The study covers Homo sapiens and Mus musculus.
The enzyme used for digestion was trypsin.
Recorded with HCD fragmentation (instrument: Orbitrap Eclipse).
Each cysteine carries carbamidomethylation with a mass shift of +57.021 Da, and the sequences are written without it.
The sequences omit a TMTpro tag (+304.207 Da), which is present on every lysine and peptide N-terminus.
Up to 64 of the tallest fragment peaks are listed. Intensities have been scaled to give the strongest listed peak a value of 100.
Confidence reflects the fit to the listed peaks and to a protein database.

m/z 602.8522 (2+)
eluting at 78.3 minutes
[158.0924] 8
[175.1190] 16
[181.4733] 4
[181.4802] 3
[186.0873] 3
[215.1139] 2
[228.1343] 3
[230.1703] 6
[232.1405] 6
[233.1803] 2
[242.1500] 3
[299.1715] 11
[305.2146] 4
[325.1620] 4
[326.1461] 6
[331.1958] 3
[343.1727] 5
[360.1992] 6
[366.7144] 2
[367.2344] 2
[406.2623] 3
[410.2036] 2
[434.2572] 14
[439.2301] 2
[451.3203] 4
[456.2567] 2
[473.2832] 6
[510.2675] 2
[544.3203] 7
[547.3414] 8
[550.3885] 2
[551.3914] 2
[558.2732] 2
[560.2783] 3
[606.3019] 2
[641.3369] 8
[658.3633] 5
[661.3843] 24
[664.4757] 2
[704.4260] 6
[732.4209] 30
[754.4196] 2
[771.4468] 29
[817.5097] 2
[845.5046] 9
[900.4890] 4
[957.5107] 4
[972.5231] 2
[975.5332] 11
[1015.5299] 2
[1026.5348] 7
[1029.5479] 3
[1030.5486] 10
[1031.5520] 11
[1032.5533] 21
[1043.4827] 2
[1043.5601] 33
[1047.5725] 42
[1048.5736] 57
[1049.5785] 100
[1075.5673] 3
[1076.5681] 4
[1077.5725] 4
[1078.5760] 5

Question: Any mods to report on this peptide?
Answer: No reportable modification.

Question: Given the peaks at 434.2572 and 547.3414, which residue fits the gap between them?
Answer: A gap of 113.0842 fits leucine or isoleucine (L/I), residue mass 113.0841.

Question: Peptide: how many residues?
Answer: It contains 8 residues.

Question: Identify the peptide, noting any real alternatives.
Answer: ELNALQGR (prob. 99%)

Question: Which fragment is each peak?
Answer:
mz,ion
158.0924,y1-NH3+
175.1190,y1+
215.1139,y2-NH3+
232.1405,y2+
299.1715,int(LNA)
305.2146,tag ion
343.1727,y3-NH3+
360.1992,y3+
406.2623,a1+
434.2572,b1+
456.2567,y4-NH3+
473.2832,y4+
544.3203,y5+
547.3414,b2+
641.3369,y6-NH3+
658.3633,y6+
661.3843,b3+
704.4260,a4+
732.4209,b4+
754.4196,y7-NH3+
771.4468,y7+
817.5097,a5+
845.5046,b5+